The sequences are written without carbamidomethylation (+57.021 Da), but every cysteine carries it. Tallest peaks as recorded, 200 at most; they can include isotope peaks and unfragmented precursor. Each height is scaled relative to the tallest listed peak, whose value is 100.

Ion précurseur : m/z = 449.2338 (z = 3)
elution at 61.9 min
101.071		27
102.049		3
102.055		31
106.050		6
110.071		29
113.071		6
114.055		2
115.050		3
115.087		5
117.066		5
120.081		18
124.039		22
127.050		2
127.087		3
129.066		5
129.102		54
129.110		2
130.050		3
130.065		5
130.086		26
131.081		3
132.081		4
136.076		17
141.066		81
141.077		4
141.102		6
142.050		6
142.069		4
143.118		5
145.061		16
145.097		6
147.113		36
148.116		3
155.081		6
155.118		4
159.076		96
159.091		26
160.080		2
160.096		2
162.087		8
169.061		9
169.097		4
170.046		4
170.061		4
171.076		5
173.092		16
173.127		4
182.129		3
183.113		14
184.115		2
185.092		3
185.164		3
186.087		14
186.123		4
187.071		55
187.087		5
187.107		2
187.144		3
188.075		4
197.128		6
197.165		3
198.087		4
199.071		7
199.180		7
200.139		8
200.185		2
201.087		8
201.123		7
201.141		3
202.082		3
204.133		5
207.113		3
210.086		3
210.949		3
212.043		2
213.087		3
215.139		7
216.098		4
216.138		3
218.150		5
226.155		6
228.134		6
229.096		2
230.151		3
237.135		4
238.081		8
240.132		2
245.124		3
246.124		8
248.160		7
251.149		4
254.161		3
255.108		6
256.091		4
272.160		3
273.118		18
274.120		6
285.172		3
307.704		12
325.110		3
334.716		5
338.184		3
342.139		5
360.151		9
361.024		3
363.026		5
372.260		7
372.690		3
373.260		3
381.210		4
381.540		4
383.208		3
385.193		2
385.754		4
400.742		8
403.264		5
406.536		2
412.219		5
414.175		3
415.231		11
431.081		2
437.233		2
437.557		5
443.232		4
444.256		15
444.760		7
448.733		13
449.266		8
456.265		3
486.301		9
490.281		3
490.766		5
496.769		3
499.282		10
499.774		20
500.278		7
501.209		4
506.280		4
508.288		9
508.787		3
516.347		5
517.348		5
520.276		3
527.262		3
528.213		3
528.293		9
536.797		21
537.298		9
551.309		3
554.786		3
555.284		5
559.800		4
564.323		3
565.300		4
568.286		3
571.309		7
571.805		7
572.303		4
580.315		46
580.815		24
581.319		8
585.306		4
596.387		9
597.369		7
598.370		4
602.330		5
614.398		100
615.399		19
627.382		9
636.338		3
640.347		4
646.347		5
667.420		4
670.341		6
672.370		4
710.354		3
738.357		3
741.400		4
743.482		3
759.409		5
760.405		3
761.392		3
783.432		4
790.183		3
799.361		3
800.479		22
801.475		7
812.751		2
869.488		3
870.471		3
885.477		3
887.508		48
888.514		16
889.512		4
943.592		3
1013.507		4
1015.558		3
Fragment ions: 147.113 -> y(1) +K | 248.160 -> y(2) +T | 614.398 -> y(5) +PRL | 307.704 -> y(5)++ | 800.479 -> y(6) +W | 400.742 -> y(6)++ | 887.508 -> y(7) +S | 444.256 -> y(7)++ | 1015.558 -> y(8) +Q | 508.288 -> y(8)++ | 536.797 -> y(9)++ +G | 580.315 -> y(10)++ +S | 187.071 -> b(2) +GE | 129.102 -> y(1)-H2O | 130.086 -> y(1)-NH3 | 230.151 -> y(2)-H2O | 596.387 -> y(5)-H2O | 597.369 -> y(5)-NH3 | 499.282 -> y(8)-H2O++ | 499.774 -> y(8)-NH3++ | 571.309 -> y(10)-H2O++ | 571.805 -> y(10)-NH3++ | 169.061 -> b(2)-H2O | 256.091 -> b(3)-H2O | 159.076 -> a(2) | 443.232 -> prec-H2O+++ | 117.066 -> internal SG-CO | 127.050 -> internal SG-H2O | 145.061 -> internal SG | 186.087 -> internal GQ | 187.144 -> internal LT-CO | 197.128 -> internal LT-H2O | 198.087 -> internal QS-H2O | 215.139 -> internal LT | 216.098 -> internal QS | 246.124 -> internal SW-CO | 254.161 -> internal PR | 255.108 -> internal SGQ-H2O | 273.118 -> internal SGQ | 274.120 -> internal SW | 360.151 -> internal SGQS | 101.071 -> immonium Q | 102.055 -> immonium E | 159.091 -> immonium W | 148.116 -> y(1) isotope | 160.080 -> a(2) isotope | 160.096 -> immonium W isotope | 444.760 -> y(7)++ isotope | 500.278 -> y(8)-NH3++ isotope | 508.787 -> y(8)++ isotope | 537.298 -> y(9)++ isotope | 572.303 -> y(10)-NH3++ isotope | 580.815 -> y(10)++ isotope | 581.319 -> y(10)++ 2nd isotope | 598.370 -> y(5)-NH3 isotope | 615.399 -> y(5) isotope | 801.475 -> y(6) isotope | 888.514 -> y(7) isotope | 889.512 -> y(7) 2nd isotope
Match: GESGQSWPRLTK 0.99
Monoisotopic mass: 1344.6786 Da
Explained intensity: 56%
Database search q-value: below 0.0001
Species: Homo sapiens
Precursor neutral mass: 1344.680 Da

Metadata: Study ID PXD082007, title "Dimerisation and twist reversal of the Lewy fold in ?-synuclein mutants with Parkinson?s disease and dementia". Organism: Homo sapiens. Recorded for this sample: material: brain; extract: sarkosyl-insoluble fraction; clinical group: Parkinson's disease; method: label-free LC-MS/MS, Q Exactive Plus. Cleaved with trypsin. Fragmentation | HCD.